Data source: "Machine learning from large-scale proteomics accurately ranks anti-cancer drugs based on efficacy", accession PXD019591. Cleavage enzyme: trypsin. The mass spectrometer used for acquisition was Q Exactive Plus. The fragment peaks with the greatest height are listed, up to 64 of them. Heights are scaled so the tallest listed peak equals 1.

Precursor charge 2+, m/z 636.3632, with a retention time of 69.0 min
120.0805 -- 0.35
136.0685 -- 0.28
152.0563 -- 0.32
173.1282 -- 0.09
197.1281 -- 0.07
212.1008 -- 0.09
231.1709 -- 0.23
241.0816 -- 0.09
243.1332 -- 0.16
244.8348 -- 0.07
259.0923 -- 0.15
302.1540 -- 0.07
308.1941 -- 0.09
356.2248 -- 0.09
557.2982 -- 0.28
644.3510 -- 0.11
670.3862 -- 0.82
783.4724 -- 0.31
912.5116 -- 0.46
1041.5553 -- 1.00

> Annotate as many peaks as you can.
y2+ +LV: 231.1709
b4+: 356.2248
b6+ +SN: 557.2982
b7+ +I: 670.3862
b8+ +L: 783.4724
b9+ +E: 912.5116
b10+ +E: 1041.5553
int EE-H2O: 241.0816
int LE: 243.1332
int EE: 259.0923

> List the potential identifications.
KGGISNILEELV
Estimated probability: 99%

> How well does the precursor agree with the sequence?
-1.1 ppm, based on a calculated m/z of 636.3639.

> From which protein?
T-complex protein 1 subunit delta (CCT4, P50991), residues 497 to 508.